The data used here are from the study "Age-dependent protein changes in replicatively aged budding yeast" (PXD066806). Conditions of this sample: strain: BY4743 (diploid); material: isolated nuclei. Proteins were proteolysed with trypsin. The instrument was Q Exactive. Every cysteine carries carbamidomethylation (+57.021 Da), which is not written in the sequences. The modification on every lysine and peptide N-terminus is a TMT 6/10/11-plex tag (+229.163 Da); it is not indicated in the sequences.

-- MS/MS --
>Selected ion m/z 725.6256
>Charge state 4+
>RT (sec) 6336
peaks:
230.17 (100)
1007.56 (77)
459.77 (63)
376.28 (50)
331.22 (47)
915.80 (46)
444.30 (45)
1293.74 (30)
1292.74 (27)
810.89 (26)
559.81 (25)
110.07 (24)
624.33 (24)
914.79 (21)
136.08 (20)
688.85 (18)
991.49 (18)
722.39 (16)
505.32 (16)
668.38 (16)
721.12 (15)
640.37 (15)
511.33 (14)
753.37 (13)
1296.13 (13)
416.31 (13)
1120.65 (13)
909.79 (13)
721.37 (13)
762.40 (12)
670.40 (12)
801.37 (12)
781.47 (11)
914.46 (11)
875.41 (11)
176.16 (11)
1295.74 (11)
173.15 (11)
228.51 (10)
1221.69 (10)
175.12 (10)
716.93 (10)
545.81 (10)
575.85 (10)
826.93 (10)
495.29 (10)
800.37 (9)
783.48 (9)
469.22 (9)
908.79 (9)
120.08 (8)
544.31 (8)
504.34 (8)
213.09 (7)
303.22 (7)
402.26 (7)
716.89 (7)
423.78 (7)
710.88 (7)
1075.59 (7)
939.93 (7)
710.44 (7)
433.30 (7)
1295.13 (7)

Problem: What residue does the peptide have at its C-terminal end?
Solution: K, that is, lysine.

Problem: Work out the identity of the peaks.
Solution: 376.28 (y1 +K), 511.33 (y5++), 575.85 (y6++ +E), 640.37 (y7++ +E), 762.40 (y9++ +ED), 826.93 (y10++ +E), 991.49 (y13++ +AEE), 402.26 (b3++ +KSE), 459.77 (b4++ +D), 495.29 (b5++ +A), 559.81 (b6++ +E), 624.33 (b7++ +E), 688.85 (b8++ +E), 753.37 (b9++ +E), 810.89 (b10++ +D), 875.41 (b11++ +E), 939.93 (b12++ +E), 721.12 (p-H2O++++), 721.37 (p-NH3++++), 230.17 (intact tag)

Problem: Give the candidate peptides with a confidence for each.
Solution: KSEDAEEEEDEESSNKK
Confidence in the match: 0.99
Close rivals: none found